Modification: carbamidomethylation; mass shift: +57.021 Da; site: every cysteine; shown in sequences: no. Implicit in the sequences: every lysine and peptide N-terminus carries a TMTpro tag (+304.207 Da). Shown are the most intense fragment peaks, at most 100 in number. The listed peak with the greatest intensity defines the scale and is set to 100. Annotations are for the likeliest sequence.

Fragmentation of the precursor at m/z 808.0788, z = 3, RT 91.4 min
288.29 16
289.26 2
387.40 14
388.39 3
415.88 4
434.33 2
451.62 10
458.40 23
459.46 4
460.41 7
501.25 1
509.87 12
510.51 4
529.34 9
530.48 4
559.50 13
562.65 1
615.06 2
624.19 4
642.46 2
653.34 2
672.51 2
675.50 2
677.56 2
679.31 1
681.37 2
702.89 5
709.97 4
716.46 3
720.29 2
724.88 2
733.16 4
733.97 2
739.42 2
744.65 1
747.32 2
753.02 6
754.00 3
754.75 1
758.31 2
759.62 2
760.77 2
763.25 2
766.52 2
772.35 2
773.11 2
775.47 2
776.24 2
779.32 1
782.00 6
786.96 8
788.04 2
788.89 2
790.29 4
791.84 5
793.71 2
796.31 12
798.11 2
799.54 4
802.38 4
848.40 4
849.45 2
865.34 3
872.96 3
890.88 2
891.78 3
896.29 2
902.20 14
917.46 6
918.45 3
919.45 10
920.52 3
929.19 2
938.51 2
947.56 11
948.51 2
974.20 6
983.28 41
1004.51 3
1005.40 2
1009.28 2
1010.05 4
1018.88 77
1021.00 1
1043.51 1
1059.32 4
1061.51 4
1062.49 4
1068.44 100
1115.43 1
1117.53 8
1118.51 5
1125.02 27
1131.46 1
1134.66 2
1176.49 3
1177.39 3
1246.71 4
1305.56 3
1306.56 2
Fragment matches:
y2: 288.29
y3: 387.40
y4: 458.40
y5: 529.34
y8: 917.46
y9: 1004.51
y10: 1061.51
y11: 1176.49
y12: 1305.56
y13²⁺: 702.89
b1: 434.33
b5: 848.40
b6: 919.45
b7²⁺: 509.87
b8: 1117.53
b8²⁺: 559.50
b9: 1246.71
b11²⁺: 709.97
b15²⁺: 947.56
b16²⁺: 983.28
b17²⁺: 1018.88
b18²⁺: 1068.44
b19²⁺: 1125.02
y3 isotope: 388.39
y5 isotope: 530.48
b5 isotope: 849.45
y8 isotope: 918.45
b6 isotope: 920.52
y9 isotope: 1005.40
b8 isotope: 1118.51
y12 isotope: 1306.56
Rank 1: EQANTAVVEDGSDCLAAVLR (prob. 99%)
Molecular formula: C94[13C]7H169N27[15N]2O37S; Calculated mass: 2421.2130 Da; Error: +0.6 ppm; Matched intensity: 66%; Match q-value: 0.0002; Protein match: Microtubule-actin cross-linking factor 1, isoforms 6/7 (MACF1, O94854)

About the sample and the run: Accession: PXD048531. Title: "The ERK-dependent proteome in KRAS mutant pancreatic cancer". Species: Homo sapiens. The study maps ERK-dependent protein and phosphosite changes in KRAS mutant pancreatic cancer cell lines treated with the selective ERK1/2 inhibitor SCH772984 or DMSO for 1 and 24 h. Each cell line forms one TMTpro 16-plex set (quadruplicates per condition and time), fractionated by high-pH reversed phase and analysed for global proteome and Fe-NTA/TiO2-enriched phosphoproteome. The sample: material: cultured cells; health: pancreatic ductal adenocarcinoma (KRAS mutant); extract: total peptides (global proteome); multiplexed conditions: SCH772984 1 uM vs vehicle (DMSO), 1 h and 24 h; fraction: 8. The peptides come from proteins digested with trypsin. The fragmentation method was CID, and the measurements were made on Orbitrap Fusion Lumos. Fragment tolerance: 0.5 m/z.